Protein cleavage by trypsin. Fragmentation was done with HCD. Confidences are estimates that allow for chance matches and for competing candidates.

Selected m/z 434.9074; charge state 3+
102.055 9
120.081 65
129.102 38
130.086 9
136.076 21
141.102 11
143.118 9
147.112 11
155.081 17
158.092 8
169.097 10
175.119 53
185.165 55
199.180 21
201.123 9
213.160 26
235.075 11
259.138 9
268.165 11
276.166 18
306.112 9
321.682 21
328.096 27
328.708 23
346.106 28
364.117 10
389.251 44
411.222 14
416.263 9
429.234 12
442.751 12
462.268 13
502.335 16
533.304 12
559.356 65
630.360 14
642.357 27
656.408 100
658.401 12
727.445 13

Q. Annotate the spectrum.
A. immonium E = 102.055; int. AP-CO = 141.102; int. PG = 155.081; y1-NH3 = 158.092; int. AP = 169.097; y1 = 175.119; a2 = 185.165; b2 = 213.160; int. SM[Oxidation] = 235.075; y2-NH3 = 259.138; int. PGI = 268.165; y2 = 276.166; int. SM[Oxidation]A = 306.112; y6(2+) = 328.708; int. ESM[Oxidation]-H2O = 346.106; int. ESM[Oxidation] = 364.117; y3 = 389.251; b4-H2O = 411.222; b4 = 429.234; y4 = 502.335; y5 = 559.356; y6 = 656.408; y7 = 727.445

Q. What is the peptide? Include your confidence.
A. LVESM[Oxidation]APGIITR
Confidence in the match: very high